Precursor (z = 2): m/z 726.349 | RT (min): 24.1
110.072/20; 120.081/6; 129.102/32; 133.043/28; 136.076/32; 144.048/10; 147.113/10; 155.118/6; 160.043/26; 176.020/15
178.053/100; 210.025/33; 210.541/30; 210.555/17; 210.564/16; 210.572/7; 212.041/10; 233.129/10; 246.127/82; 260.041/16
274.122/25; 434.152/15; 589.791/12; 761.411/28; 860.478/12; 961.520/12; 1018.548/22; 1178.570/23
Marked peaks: 147.113 = y1; 761.411 = y6; 860.478 = y7; 961.520 = y8; 1018.548 = y9; 1178.570 = y10; 589.791 = y10++; 274.122 = b2; 434.152 = b3; 129.102 = y1-H2O; 133.043 = a1; 246.127 = a2
Rank 1: C(+57.02)LC(+57.02)GTVGLC(+57.02)RQK
Estimated probability: 99%
Could also be: none in contention
Molecular formula: C57H102N20O18S3 | Share of listed intensity explained: 46% | Cleavages seen: 6 of 11 | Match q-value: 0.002 | Order taken from the database: C1-L2, G7-Q11

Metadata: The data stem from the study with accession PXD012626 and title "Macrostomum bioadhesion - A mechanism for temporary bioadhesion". Taxon: Macrostomum lignano. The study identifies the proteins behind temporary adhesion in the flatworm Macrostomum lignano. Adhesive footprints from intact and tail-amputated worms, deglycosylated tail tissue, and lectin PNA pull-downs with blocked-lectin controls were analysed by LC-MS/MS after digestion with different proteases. Conditions of this sample: strain: DV1; material: adhesive footprints. Digest: trypsin. For these measurements the instrument was Q Exactive and fragmentation was done by HCD.